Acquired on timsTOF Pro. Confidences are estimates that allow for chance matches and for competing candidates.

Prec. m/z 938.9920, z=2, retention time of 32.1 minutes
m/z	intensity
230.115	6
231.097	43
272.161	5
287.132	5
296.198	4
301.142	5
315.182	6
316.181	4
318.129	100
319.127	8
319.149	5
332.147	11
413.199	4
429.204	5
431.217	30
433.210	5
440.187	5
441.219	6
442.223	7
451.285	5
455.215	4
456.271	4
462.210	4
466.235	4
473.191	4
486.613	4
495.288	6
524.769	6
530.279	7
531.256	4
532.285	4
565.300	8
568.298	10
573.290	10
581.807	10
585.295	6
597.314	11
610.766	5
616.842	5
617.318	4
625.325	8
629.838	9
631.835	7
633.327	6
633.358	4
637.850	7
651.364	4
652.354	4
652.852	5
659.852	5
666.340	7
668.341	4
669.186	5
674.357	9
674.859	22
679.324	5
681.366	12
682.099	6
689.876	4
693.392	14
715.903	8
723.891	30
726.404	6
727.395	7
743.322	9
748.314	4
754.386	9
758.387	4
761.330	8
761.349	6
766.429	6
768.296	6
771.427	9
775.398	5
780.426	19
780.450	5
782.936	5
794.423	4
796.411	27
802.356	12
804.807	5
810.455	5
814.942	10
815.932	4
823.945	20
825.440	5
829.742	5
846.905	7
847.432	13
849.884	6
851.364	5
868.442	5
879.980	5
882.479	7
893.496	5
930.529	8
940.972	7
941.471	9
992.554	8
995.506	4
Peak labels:
  231.097 y2 +PD
  318.129 y3 +S
  431.217 y4 +I
  530.279 y5 +V
  726.404 y7 +PV
  995.506 y10 +PGD
  796.411 y15²⁺
  754.386 b7
  882.479 b8 +K
  674.357 b13²⁺
  723.891 b14²⁺ +V
  780.426 b15²⁺ +I
  823.945 b16²⁺ +S
  413.199 y4-H2O
  771.427 b15-H2O²⁺
  814.942 b16-H2O²⁺
  296.198 int(PVV)
  565.300 int(PGDPVV)
  597.314 int(PANWK)
Best candidate: IATPANWKPGDPVVISPD (99%)
Modified residues: none
Elemental formula: C86H133N21O26
Intensity explained: 41%